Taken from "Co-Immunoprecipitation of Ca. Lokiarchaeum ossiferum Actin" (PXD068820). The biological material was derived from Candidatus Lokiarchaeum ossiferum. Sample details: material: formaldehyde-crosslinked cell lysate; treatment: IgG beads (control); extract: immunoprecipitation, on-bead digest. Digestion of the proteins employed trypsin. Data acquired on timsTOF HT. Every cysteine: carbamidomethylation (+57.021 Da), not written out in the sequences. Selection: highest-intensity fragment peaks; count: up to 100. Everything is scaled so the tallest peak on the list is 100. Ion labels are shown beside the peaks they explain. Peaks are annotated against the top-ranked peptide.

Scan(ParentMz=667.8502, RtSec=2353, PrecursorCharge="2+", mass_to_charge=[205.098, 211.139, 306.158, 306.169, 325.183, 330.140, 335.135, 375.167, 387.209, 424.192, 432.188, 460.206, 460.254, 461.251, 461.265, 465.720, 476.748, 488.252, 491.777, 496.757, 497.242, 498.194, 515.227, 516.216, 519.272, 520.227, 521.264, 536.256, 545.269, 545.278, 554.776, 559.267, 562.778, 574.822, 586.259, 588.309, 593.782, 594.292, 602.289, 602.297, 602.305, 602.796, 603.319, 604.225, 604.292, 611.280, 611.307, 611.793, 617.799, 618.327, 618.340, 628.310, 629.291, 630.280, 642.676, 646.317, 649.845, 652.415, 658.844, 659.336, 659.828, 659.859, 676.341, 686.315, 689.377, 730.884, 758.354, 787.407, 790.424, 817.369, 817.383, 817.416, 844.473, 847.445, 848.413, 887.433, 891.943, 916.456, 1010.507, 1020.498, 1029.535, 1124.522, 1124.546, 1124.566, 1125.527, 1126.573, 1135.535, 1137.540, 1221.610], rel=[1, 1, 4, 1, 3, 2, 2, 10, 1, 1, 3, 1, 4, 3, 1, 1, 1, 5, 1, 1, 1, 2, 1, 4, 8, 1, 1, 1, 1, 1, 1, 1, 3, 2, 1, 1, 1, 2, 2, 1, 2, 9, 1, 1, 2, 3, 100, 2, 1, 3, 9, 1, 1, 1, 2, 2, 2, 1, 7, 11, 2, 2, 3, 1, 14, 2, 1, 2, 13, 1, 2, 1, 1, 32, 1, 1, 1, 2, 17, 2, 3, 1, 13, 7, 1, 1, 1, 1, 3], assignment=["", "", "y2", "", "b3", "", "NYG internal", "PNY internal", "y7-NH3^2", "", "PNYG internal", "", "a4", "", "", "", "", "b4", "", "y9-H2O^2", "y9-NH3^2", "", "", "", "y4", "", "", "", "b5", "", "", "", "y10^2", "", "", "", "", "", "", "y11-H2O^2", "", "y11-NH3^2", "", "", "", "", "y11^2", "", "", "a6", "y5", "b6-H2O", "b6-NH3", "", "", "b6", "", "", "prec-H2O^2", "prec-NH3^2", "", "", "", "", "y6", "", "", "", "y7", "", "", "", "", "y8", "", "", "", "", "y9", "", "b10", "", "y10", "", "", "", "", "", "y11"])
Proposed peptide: IPNYGTAVNVMR 99%
Modifications: none; Theoretical neutral mass: 1333.6813 Da; Explained intensity: 75%; Backbone bonds with an ion: 9 of 11; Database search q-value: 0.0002; From protein: pyruvate, phosphate dikinase (NEF87_001511, A0ABY6HRP1); Species: Candidatus Lokiarchaeum; Order not fixed by the main ion series: N9-V10, M11-R12